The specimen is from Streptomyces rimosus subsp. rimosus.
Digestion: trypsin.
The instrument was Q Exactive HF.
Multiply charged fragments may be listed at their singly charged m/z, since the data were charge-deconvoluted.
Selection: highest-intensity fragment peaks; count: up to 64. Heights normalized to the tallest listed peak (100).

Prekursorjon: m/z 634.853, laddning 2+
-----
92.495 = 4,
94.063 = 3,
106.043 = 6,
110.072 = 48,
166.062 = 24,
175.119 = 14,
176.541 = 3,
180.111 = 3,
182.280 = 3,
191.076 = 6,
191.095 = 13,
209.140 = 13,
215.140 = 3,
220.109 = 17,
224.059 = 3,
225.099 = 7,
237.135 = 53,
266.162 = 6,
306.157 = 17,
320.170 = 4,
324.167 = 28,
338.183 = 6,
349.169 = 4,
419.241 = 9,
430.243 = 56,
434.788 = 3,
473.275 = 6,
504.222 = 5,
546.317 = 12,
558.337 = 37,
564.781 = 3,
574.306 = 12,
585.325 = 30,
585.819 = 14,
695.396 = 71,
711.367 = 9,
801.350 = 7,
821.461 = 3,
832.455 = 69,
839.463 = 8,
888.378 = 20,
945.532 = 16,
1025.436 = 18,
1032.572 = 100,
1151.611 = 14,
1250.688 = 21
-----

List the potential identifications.
  VHSLHHKPTGR (confidence 0.99)

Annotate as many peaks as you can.
110.072 = immonium H | 175.119 = y1 | 209.140 = a2 | 225.099 = int HS | 237.135 = b2 | 266.162 = int HK | 306.157 = b3-18 | 320.170 = int HSL-18 | 324.167 = b3 | 338.183 = int HSL | 419.241 = b4-18 | 430.243 = y4 | 473.275 = y8^2+ | 546.317 = a5 | 558.337 = y5 | 574.306 = b5 | 695.396 = y6 | 711.367 = b6 | 821.461 = b7-18 | 832.455 = y7 | 839.463 = b7 | 945.532 = y8 | 1032.572 = y9 | 1151.611 = y10-18

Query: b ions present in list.
b2, b3, b5, b6 and b7.

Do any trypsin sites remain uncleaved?
Zero missed sites.